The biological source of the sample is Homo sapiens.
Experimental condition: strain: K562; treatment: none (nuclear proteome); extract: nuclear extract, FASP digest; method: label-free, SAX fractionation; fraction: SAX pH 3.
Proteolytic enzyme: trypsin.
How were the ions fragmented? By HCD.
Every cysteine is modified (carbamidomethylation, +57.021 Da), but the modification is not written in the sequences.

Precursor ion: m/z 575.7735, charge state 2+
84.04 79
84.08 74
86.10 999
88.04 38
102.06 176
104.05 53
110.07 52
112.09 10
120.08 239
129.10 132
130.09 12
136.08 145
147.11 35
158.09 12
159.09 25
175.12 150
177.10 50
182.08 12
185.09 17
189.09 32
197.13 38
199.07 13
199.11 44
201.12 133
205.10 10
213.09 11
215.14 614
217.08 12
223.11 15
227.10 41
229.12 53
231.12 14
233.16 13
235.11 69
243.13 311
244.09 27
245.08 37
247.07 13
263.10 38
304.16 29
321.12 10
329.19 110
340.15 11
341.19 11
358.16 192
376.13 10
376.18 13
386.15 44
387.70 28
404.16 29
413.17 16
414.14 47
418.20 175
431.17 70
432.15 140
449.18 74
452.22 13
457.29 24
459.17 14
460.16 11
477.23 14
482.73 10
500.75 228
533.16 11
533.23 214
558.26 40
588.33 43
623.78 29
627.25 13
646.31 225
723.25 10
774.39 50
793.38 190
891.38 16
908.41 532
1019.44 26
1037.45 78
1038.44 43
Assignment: LEDFLDNER
Match probability: 60%
Other contenders: LEDFLDNQ(deam)R (prob. 30%)
More than one sequence is compatible with the scan.
Neutral mass: 1149.532 Da
Ion assignments (first sequence): 84.04 is immonium E-H2O, 86.10 is immonium L/I, 88.04 is immonium D, 102.06 is immonium E, 112.09 is immonium R-NH3, 120.08 is immonium F, 158.09 is y1-NH3, 175.12 is y1, 201.12 is int(LD-CO), 215.14 is a2, 217.08 is int(ED-CO), 229.12 is int(LD), 235.11 is int(DF-CO), 243.13 is b2, 244.09 is int(NE), 245.08 is int(ED), 263.10 is int(DF), 304.16 is y2, 340.15 is b3-H2O, 358.16 is b3, 418.20 is y3, 533.23 is y4, 646.31 is y5, 793.38 is y6, 891.38 is y7-NH3, 908.41 is y7, 1019.44 is y8-H2O, 1037.45 is y8